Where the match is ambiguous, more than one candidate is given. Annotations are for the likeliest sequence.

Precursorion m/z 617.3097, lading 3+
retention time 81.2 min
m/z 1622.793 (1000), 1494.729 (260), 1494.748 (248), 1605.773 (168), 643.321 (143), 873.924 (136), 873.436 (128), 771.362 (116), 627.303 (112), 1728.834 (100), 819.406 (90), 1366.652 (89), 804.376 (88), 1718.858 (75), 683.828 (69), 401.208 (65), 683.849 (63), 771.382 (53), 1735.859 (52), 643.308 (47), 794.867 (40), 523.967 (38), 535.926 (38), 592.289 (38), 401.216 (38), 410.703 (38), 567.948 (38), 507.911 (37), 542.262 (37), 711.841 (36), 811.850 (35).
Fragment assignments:
401.216 y(3)
627.303 y(10)(2+)
643.321 y(5)
683.849 y(11)(2+)
771.382 y(6)
819.406 b(7)
1366.652 y(11)
1494.729 y(12)
1605.773 y(13)-NH3
1622.793 y(13)
1718.858 y(14)-NH3
1735.859 y(14)
Top candidate: NIQQLAEFLQQNPER and a sodium ion in place of a proton (+21.982 Da), position not fixed by the fragments
P(correct): 90%

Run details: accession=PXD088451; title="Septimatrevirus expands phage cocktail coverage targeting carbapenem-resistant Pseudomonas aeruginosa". Peptides were generated by digestion with trypsin. Which instrument? timsTOF HT.